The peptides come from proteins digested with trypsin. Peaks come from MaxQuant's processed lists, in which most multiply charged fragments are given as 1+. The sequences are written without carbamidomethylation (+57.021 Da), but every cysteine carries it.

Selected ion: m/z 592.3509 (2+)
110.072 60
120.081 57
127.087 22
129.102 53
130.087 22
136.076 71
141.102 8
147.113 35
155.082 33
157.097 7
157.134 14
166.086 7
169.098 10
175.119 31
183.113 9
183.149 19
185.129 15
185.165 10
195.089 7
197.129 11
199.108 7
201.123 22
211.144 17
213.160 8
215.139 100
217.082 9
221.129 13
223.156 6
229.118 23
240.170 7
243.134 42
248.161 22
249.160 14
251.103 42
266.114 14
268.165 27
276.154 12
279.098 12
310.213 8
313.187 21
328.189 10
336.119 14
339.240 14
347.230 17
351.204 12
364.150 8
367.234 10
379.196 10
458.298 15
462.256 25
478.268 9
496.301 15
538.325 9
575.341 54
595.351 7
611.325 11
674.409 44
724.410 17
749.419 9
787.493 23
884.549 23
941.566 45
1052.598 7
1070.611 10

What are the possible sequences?
IEGPLVLDVTK (confident, 99%)

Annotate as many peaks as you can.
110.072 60 ?
120.081 57 ?
127.087 22 ?
129.102 53 y1-H2O
130.087 22 y1-NH3
136.076 71 ?
141.102 8 ?
147.113 35 y1
155.082 33 ?
157.097 7 ?
157.134 14 ?
166.086 7 ?
169.098 10 ?
175.119 31 ?
183.113 9 ?
183.149 19 ?
185.129 15 ?
185.165 10 ?
195.089 7 ?
197.129 11 ?
199.108 7 ?
201.123 22 ?
211.144 17 ?
213.160 8 ?
215.139 100 a2
217.082 9 ?
221.129 13 ?
223.156 6 ?
229.118 23 ?
240.170 7 ?
243.134 42 b2
248.161 22 y2
249.160 14 ?
251.103 42 ?
266.114 14 ?
268.165 27 int GPL
276.154 12 ?
279.098 12 ?
310.213 8 int PLV
313.187 21 ?
328.189 10 int VLD
336.119 14 ?
339.240 14 ?
347.230 17 y3
351.204 12 ?
364.150 8 ?
367.234 10 int GPLV
379.196 10 b4-H2O
458.298 15 ?
462.256 25 y4
478.268 9 ?
496.301 15 ?
538.325 9 int PLVLD
575.341 54 y5
595.351 7 ?
611.325 11 ?
674.409 44 y6
724.410 17 ?
749.419 9 ?
787.493 23 y7
884.549 23 y8
941.566 45 y9
1052.598 7 y10-H2O
1070.611 10 y10

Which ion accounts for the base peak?
Peak m/z 215.139 -> a2: the first 2 residues (IE), charge 1+, minus CO.

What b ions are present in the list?
b2.

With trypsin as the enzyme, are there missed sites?
Missed sites: 0.